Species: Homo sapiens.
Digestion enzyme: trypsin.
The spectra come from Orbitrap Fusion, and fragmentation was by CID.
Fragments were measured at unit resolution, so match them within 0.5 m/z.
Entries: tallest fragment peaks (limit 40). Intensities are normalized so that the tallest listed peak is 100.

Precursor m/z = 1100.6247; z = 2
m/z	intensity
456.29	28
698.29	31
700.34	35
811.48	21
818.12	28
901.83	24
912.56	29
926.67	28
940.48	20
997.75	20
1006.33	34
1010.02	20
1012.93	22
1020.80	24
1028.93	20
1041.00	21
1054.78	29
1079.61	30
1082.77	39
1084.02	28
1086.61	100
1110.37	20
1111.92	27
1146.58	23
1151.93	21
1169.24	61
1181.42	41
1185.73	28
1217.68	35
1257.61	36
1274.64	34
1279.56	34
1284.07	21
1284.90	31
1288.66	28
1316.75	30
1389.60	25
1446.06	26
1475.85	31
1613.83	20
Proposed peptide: [+229.1629]-LLLELDQYAPDVAELIR 0.99
PTMs: a TMT 6/10/11-plex tag on the N-terminus | Formula: C98[13C]4H167N22[15N]O30 | Calculated mass: 2199.2354 Da | Cleavages seen: 8 of 16 | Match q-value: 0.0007 | Organism: Homo sapiens | Observed mass: 2199.235 Da
Identified fragments:
456.29,b(2)
698.29,b(4)
700.34,y(6)
811.48,b(5)
912.56,y(8)
926.67,b(6)
1054.78,b(7)
1146.58,y(10)
1217.68,b(8)
1274.64,y(11)
1288.66,b(9)
1389.60,y(12)
1613.83,y(14)-H2O